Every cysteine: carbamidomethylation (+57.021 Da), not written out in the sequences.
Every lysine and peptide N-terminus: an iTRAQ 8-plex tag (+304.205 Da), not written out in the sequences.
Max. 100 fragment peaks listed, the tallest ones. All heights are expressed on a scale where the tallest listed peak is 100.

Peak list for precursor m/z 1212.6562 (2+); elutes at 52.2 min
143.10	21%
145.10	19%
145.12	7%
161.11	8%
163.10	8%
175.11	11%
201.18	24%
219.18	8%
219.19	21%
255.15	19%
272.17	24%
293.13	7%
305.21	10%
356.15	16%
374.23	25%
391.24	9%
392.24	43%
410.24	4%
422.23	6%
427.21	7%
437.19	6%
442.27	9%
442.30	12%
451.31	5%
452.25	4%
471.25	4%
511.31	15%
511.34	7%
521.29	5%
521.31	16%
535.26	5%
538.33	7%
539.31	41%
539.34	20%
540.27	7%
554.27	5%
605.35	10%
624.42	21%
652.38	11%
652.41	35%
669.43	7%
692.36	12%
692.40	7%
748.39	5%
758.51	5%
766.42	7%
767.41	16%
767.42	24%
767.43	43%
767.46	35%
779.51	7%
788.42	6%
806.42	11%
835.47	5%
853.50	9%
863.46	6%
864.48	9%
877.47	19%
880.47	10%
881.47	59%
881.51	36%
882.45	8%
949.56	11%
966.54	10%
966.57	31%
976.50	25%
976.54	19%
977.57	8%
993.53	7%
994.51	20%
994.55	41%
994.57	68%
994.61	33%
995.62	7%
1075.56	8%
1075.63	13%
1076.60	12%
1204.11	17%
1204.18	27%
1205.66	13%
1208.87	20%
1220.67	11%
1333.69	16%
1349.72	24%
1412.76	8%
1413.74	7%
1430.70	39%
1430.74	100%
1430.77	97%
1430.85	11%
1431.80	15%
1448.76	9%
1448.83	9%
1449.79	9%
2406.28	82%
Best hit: SFIDNLPEEVVANSYGLPR (99%)
Monoisotopic mass: 2423.2639 Da
Precursor error: +14.0 ppm
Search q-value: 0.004
Cleavage: one end was not made by the enzyme
Ion assignments: y2-17 at 255.15, y2 at 272.17, intact tag at 305.21, PEE internal at 356.15, b1 at 392.24, y4 at 442.27, b2-18 at 521.31, b2 at 539.31, y5 at 605.35, b3 at 652.41, b4 at 767.42, y7 at 806.42, b5-18 at 863.46, b5 at 881.47, y9 at 976.50, b6-18 at 976.54, b6 at 994.55, parent-17^2 at 1204.11, y12 at 1333.69, y13 at 1430.74, b10 at 1448.76

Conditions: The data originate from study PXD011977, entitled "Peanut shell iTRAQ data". Taxon: Arachis hypogaea. Recorded for this sample: run type: fraction series; material: shell; extract: high-pH reversed-phase peptide fraction; itraq channels: mixed treatment conditions. Protease for the digest: trypsin. Acquisition instrument: TripleTOF 5600.